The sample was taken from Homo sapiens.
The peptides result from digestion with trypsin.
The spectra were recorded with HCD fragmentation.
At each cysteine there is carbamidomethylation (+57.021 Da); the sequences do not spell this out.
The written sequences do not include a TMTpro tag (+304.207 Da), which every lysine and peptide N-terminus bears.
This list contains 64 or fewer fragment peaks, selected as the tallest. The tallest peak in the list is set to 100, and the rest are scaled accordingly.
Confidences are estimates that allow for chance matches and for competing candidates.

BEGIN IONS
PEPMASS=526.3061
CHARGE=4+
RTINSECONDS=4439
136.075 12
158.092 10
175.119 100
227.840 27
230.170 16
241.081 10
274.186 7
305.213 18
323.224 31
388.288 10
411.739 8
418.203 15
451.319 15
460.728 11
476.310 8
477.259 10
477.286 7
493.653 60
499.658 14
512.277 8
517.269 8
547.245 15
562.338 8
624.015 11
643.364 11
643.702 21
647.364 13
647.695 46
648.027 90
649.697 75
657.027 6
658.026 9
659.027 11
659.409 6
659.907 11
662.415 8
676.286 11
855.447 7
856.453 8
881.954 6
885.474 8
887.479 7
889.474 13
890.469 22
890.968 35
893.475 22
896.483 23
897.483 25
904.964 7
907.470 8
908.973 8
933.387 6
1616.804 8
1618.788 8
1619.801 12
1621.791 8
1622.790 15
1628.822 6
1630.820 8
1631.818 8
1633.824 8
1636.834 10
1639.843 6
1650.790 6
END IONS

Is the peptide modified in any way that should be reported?
None.

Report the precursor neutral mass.
2101.195 Da, which is the difference m/z − 1.00728 multiplied by 4.

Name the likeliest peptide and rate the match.
KKQEEEQDR
Match probability: 99%

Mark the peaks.
158.092  y1-NH3
175.119  y1
305.213  whole tag
418.203  y3
476.310  b4+++
547.245  y4
562.338  b6+++
643.364  b8+++
643.702  b8+++ 13C
676.286  y5
933.387  y7

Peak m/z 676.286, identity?
The peak at m/z 676.286 is y5: the last 5 residues (EEQDR), charge 1+.